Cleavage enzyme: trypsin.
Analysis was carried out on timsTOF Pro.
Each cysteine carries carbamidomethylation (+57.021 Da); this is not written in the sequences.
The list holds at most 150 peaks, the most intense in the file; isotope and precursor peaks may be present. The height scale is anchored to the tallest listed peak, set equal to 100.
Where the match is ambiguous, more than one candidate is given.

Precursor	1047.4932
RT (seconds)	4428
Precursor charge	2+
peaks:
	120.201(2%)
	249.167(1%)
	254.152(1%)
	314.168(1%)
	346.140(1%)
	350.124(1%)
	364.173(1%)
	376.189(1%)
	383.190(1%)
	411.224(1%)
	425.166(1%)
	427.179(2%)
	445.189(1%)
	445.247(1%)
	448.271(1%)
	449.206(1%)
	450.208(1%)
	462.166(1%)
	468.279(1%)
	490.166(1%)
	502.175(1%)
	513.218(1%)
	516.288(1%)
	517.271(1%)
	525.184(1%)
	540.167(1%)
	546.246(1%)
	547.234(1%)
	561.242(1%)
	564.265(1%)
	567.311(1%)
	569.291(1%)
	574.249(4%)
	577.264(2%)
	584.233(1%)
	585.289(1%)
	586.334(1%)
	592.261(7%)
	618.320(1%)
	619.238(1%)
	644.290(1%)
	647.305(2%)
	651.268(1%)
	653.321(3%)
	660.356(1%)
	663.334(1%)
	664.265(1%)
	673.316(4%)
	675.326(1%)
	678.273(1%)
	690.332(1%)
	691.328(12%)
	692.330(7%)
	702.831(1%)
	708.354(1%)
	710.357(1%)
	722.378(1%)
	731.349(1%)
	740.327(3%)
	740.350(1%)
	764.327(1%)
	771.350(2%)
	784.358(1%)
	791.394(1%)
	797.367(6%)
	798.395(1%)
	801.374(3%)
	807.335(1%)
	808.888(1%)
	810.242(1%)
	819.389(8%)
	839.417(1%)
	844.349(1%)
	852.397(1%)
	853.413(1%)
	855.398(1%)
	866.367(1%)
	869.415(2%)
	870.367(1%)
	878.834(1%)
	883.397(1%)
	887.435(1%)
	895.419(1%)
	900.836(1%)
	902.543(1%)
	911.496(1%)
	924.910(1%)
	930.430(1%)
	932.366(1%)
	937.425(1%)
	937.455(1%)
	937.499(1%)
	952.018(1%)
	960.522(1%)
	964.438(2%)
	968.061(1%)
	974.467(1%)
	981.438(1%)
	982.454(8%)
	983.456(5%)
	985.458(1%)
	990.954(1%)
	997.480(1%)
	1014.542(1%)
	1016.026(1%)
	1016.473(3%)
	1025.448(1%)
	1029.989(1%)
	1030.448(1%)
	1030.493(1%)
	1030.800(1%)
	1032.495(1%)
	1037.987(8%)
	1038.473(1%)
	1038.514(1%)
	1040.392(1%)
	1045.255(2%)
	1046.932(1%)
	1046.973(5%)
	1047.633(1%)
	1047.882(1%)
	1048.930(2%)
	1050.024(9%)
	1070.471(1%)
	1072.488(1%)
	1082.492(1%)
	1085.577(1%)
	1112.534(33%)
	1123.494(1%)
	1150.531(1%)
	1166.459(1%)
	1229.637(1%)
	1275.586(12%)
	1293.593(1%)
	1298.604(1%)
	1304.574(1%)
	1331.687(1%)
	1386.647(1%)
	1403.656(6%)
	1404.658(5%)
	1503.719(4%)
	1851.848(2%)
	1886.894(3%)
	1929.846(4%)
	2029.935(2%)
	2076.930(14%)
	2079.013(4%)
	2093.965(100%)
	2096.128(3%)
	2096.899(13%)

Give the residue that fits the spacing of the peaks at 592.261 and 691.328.
Delta = 99.067; match: valine (V) (residue mass 99.068).

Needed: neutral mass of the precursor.
2092.972 Da, obtained as 2 × (m/z − 1.00728).

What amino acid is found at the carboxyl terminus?
K (lysine).

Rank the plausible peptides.
ELSDFVQYPAFGSGGQYTK (99%)

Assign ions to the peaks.
| m/z | ion |
|---|---|
| 411.224 | y3 |
| 427.179 | b4-H2O |
| 445.189 | b4 |
| 564.265 | a5 |
| 574.249 | b5-H2O |
| 592.261 | b5 |
| 653.321 | y6 |
| 663.334 | a6 |
| 673.316 | b6-H2O |
| 691.328 | b6 |
| 692.330 | b6 isotope |
| 740.350 | y7 |
| 791.394 | a7 |
| 797.367 | y8 |
| 801.374 | b7-H2O |
| 819.389 | b7 |
| 964.438 | b8-H2O |
| 974.467 | y18-NH3++ |
| 982.454 | b8 |
| 983.456 | b8 isotope |
| 997.480 | y10-H2O |
| 1038.473 | parent-H2O++ |
| 1112.534 | y11 |
| 1150.531 | b10 |
| 1275.586 | y12 |
| 1386.647 | y13-NH3 |
| 1403.656 | y13 |
| 1404.658 | y13 isotope |
| 1851.848 | y17 |
| 1929.846 | b18-H2O |
| 2093.965 | parent |

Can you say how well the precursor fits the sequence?
By calculation the m/z is 1047.4944, which means an error of -1.1 ppm.

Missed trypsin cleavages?
Count: 0.